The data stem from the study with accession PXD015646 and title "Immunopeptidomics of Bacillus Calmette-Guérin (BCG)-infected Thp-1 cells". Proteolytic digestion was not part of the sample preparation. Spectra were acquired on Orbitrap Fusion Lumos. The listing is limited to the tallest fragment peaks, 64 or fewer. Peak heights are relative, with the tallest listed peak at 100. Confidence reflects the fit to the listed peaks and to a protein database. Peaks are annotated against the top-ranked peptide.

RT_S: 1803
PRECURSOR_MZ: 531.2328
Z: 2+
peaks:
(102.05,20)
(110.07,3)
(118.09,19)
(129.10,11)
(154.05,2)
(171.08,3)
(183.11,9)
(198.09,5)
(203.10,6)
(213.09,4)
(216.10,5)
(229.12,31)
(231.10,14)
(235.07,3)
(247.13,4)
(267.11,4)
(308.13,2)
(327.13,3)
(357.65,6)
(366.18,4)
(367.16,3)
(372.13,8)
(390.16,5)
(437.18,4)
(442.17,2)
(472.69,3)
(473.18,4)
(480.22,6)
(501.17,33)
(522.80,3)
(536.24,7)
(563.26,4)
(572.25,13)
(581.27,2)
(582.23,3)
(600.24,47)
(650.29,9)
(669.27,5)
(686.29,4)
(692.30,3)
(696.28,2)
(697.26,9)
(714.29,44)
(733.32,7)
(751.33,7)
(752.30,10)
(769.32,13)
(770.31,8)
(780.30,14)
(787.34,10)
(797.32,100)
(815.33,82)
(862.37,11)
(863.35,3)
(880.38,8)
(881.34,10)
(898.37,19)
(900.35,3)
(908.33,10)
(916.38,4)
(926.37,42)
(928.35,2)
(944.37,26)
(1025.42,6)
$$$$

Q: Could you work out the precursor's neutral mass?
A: From (m/z − 1.00728) × 2 we get 1060.451 Da.

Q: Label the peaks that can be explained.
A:
| m/z | ion |
|---|---|
| 118.09 | y1+ +V |
| 247.13 | y2+ +E |
| 235.07 | b2+ +SM(ox) |
| 372.13 | b3+ +H |
| 501.17 | b4+ +E |
| 600.24 | b5+ +V |
| 714.29 | b6+ +N |
| 357.65 | b6++ |
| 815.33 | b7+ +T |
| 944.37 | b8+ +E |
| 472.69 | b8++ |
| 229.12 | y2-H2O+ |
| 171.08 | b2-CH4SO+ |
| 308.13 | b3-CH4SO+ |
| 437.18 | b4-CH4SO+ |
| 536.24 | b5-CH4SO+ |
| 582.23 | b5-H2O+ |
| 650.29 | b6-CH4SO+ |
| 696.28 | b6-H2O+ |
| 697.26 | b6-NH3+ |
| 751.33 | b7-CH4SO+ |
| 797.32 | b7-H2O+ |
| 880.38 | b8-CH4SO+ |
| 926.37 | b8-H2O+ |
| 473.18 | a4+ |
| 572.25 | a5+ |
| 686.29 | a6+ |
| 787.34 | a7+ |
| 916.38 | a8+ |
| 198.09 | NT-H2O internal |
| 203.10 | TE-CO internal |
| 213.09 | TE-H2O internal |
| 216.10 | NT internal |
| 231.10 | TE internal |
| 267.11 | HE internal |
| 366.18 | HEV internal |
| 480.22 | HEVN internal |
| 102.05 | immonium E |
| 110.07 | immonium H |

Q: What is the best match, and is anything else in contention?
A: {"SM(ox)HEVNTEV": 0.99}

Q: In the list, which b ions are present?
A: b2, b3, b4, b5, b6, b7 and b8.

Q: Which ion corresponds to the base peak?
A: m/z 797.32 is identified as b7-H2O+, representing the first 7 residues (SMHEVNT), charge 1+ after loss of water.